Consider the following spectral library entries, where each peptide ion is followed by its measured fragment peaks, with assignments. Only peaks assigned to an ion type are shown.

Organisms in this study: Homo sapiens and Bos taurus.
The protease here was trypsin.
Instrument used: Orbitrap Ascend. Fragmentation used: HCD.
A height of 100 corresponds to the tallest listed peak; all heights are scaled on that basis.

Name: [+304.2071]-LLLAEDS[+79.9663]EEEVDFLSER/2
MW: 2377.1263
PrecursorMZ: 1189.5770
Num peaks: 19
120.079 25 imm(F)
175.117 27 y_1
305.211 31 cleaved tag
390.300 42 a_1
418.294 82 b_1
504.272 15 y_4
531.378 71 b_2
633.327 18 y_5-H2O
644.459 44 b_3
651.338 100 y_5
715.496 25 b_4
766.367 24 y_6
959.558 14 b_6
1123.522 14 y_9
1124.519 15 y_9 13C
1140.572 27 prec-H3PO4++
1181.043 26 prec-NH3++
1321.584 27 y_11-H3PO4
1436.615 18 y_12-H3PO4
Conf.: fairly high, 90%

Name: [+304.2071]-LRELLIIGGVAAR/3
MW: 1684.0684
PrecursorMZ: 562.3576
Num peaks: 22
158.091 37 y_1-NH3
175.118 97 y_1
229.129 23 y_2-NH3
287.700 27 b_2++
300.165 22 y_3-NH3
418.294 16 b_1
465.303 40 b_5++
473.277 19 y_5
521.852 54 b_6++
530.297 100 y_6
556.352 22 y_11++
578.384 54 b_7++
635.406 51 b_9++
643.382 78 y_7
684.938 62 b_10++
685.428 24 b_3-H2O
686.408 42 b_3-NH3
720.452 66 b_11++
755.969 46 b_12++
756.469 84 y_8
869.547 31 y_9
1111.678 17 y_11
Conf.: high, 99%

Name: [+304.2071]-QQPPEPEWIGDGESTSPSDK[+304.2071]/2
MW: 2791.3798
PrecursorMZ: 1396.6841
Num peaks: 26
227.101 5 int PE
305.210 7 cleaved tag
405.276 6 a_1
433.268 37 b_1
451.315 41 y_1
533.328 13 a_2
561.327 100 b_2
566.339 8 y_2
658.375 7 b_3
750.423 43 y_4
837.449 18 y_5
884.471 53 b_5
938.510 5 y_6
1025.528 18 y_7
1110.555 12 b_7
1116.518 48 y_18++
1154.554 5 y_8
1211.595 45 y_9
1296.651 12 b_8
1326.617 8 y_10
1383.641 39 y_11
1409.737 25 b_9
1496.732 7 y_12
1581.766 27 b_11
1682.800 13 y_13
1767.799 13 b_13
Conf.: high, 99%

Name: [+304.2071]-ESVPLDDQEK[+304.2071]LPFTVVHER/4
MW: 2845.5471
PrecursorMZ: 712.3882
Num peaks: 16
175.119 10 y_1
305.213 17 cleaved tag
326.168 18 int PLD
441.199 20 int PLDD
492.762 23 y_8++
521.289 21 b_2
540.288 12 y_4
592.362 18 a_3
602.337 15 b_3-H2O
620.353 97 b_3
740.405 17 y_6
830.481 25 b_5
875.472 26 b_10++
932.018 18 b_11++
984.524 100 y_8
1060.530 13 b_7
Conf.: high, 99%